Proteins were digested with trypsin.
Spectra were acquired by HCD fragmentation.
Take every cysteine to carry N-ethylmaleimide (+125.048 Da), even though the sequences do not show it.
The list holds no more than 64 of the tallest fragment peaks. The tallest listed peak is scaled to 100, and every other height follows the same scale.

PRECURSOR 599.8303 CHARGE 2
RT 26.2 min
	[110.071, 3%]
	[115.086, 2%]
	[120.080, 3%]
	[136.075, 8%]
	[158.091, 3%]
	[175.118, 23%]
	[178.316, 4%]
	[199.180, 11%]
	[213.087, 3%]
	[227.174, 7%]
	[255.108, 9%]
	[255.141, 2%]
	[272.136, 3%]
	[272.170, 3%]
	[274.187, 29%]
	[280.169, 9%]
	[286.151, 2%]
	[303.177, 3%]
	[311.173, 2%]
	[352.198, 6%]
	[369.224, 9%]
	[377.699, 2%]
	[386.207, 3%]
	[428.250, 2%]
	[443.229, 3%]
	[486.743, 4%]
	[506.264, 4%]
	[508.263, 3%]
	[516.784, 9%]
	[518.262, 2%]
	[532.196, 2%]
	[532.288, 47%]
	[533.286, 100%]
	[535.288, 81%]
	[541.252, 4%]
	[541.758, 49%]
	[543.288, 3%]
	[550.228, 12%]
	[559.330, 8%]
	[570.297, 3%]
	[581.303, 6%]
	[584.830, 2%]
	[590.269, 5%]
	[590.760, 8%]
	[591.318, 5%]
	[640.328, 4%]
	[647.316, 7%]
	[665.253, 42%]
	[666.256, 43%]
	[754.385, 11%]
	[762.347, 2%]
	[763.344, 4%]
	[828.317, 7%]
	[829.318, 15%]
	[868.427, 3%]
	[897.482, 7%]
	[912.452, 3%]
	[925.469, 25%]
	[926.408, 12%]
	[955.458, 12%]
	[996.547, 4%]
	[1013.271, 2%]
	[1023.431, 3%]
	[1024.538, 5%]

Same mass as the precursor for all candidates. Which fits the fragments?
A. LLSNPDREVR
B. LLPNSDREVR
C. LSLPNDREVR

Answer: A, LLSNPDREVR.

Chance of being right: 99%
Explained peaks: 158.09 (y1-NH3), 175.12 (y1), 199.18 (a2), 227.17 (b2), 274.19 (y2), 386.21 (y6^2+), 428.25 (b4), 443.23 (y7^2+), 486.74 (y8^2+), 543.29 (y9^2+), 559.33 (y4), 591.32 (prec-NH3^2+), 640.33 (b6), 754.39 (y6-NH3), 868.43 (y7-NH3), 925.47 (b8), 955.46 (y8-NH3), 996.55 (a9), 1024.54 (b9)
Probably mixed in: DRYDDYPPR (2+, m/z 598.77): 272.14 (b2), 272.17 (y2), 369.22 (y3), 532.29 (y4), 550.23 (b4), 647.32 (y5), 665.25 (b5), 828.32 (b6)